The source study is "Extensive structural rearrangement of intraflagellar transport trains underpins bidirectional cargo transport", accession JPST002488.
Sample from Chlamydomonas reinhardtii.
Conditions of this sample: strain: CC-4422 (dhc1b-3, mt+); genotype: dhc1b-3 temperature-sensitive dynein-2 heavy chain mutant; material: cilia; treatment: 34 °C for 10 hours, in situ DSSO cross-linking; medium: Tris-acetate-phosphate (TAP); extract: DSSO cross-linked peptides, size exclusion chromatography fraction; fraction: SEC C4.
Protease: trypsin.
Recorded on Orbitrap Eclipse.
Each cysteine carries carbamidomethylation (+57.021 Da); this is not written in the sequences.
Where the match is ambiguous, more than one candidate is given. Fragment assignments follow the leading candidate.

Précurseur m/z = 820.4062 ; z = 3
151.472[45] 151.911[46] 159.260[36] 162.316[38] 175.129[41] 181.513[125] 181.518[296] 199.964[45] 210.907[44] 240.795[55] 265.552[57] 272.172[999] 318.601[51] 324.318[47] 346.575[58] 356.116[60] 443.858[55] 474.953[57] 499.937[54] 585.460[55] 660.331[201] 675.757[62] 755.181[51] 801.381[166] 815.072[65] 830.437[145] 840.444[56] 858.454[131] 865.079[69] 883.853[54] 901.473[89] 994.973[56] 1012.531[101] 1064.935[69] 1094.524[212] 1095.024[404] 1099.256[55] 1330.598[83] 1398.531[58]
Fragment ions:
m/z 272.172: y2
m/z 660.331: y6
m/z 830.437: y8
m/z 901.473: y9
m/z 801.381: y16(2+)
m/z 858.454: b8
m/z 1012.531: b10
m/z 1094.524: b22(2+)
m/z 840.444: b8-H2O
m/z 1095.024: b22(2+) iso1
Proposed sequence: LKETPSTTPGPGNYDAGLSSVDPR
Chance of being right: 90%
PTMs: none
Calculated mass: 2458.1976 Da
Mass error: -0.3 ppm
Matched intensity: 57%
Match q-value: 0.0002
Species: Chlamydomonas reinhardtii
Residues the ladder does not order: L1-T8, P9-G10, P11-D15, G17-L18, S19-D22, P23-R24